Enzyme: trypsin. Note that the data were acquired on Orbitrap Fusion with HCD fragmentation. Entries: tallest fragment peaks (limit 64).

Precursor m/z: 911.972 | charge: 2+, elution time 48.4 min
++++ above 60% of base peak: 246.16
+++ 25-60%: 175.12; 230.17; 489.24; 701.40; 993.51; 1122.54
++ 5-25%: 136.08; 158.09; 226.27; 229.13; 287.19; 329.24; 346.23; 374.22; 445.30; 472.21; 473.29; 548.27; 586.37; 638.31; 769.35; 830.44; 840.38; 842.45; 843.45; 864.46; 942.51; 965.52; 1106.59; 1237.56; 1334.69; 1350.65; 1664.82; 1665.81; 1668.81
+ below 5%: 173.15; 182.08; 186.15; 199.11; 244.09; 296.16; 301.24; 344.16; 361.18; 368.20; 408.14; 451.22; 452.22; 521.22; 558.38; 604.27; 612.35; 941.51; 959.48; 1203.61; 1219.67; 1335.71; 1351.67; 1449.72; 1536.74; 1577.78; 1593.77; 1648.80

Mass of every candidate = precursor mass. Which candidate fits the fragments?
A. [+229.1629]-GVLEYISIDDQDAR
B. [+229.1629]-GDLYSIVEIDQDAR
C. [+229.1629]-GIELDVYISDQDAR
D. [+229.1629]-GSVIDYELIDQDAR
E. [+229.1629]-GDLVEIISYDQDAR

Choice D, [+229.1629]-GSVIDYELIDQDAR.

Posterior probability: 0.99
Marked peaks: y2 at 246.16 | b5 at 701.40 | y4 at 489.24 | b7 at 993.51 | y9 at 1122.54 | whole tag at 230.17 | y1 at 175.12 | b3 at 473.29 | b2 at 374.22 | a3 at 445.30 | b8 at 1106.59 | b6 at 864.46 | y10 at 1237.56 | b4 at 586.37 | b1 at 287.19 | Y immonium at 136.08 | b10 at 1334.69 | y7 at 830.44 | y2-NH3 at 229.13 | y11 at 1350.65 | y1-NH3 at 158.09 | a2 at 346.23 | y4-NH3 at 472.21 | y5 at 604.27 | y3-NH3 at 344.16 | b12 at 1577.78 | b9 at 1219.67 | y8 at 959.48 | internal DYE at 408.14 | y3 at 361.18 | internal DQ at 244.09 | internal IDYE at 521.22 | a4 at 558.38 | y12 at 1449.72 | y13 at 1536.74